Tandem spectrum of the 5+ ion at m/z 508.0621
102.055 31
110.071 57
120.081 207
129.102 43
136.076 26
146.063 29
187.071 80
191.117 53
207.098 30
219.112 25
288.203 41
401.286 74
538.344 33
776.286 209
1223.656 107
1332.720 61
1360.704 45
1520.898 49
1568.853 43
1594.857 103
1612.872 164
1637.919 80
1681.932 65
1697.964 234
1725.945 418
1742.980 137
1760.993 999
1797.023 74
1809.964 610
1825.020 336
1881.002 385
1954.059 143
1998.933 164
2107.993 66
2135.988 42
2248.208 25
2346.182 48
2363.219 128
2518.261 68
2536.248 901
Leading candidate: [Acetyl]-MDSERDVRAQLQRAGQDHLLR (probable)
Formula: C103H174N38O35S; Monoisotopic mass: 2535.2725 Da; Backbone bonds with an ion: 6 of 20; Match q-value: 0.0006; Organism: Mus musculus; Measured neutral mass: 2535.274 Da
Annotated peaks: {"102.055": "E immonium", "110.071": "H immonium", "146.063": "a1+", "288.203": "y2+", "401.286": "y3+", "538.344": "y4+", "776.286": "b6+", "1742.980": "y15-H2O+", "1760.993": "y15+", "1998.933": "b17+", "2107.993": "a18+", "2135.988": "b18+", "2248.208": "y19+", "2346.182": "y20-NH3+", "2363.219": "y20+"}

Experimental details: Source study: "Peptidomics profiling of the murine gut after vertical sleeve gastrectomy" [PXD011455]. Species of origin: Mus musculus. Experimental condition: extract: 80% acetonitrile supernatant, HLB solid phase extraction, reduced and alkylated peptides. Was there a digestion step? No, the peptides were measured without protease treatment. Recorded on Q Exactive.